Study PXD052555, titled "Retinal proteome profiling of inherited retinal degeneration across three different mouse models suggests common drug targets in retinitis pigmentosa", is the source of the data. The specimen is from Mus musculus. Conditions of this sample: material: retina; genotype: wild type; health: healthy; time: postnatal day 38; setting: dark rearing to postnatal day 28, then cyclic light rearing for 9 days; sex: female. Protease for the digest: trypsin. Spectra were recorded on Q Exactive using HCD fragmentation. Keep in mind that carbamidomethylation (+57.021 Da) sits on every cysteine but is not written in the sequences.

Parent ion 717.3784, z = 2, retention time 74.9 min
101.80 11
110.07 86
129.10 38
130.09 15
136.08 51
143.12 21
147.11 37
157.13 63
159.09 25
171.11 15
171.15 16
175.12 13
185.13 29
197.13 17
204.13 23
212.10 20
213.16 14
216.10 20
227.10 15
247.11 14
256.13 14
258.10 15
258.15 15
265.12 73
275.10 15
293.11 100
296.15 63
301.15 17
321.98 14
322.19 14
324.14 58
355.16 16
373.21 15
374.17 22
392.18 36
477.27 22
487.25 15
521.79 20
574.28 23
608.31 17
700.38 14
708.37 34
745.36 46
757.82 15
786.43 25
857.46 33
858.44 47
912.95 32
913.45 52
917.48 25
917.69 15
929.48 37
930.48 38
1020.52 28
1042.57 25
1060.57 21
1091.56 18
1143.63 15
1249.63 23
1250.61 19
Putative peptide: EYVIALHMTTAGK
Probability: 99%
Could also be: none close
Modified residues: none
Molecular formula: C64H104N16O19S
Share of listed intensity explained: 59%
Bonds covered: 9 of 12
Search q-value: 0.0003
Species: Mus musculus
Measured neutral mass: 1432.742 Da
Order taken from the database: E1-Y2, T9-A11
Assignments: 147.11: y1+; 204.13: y2+; 477.27: y5+; 608.31: y6+; 745.36: y7+; 858.44: y8+; 929.48: y9+; 1042.57: y10+; 521.79: y10++; 293.11: b2+; 392.18: b3+; 129.10: y1-H2O+; 130.09: y1-NH3+; 258.15: y3-NH3+; 296.15: y6-NH3++; 275.10: b2-H2O+; 374.17: b3-H2O+; 487.25: b4-H2O+; 265.12: a2+; 708.37: precursor-H2O++; 157.13: int IA-CO; 185.13: int IA; 213.16: int VI; 322.19: int ALH; 110.07: immonium H; 136.08: immonium Y; 930.48: y9+ isotope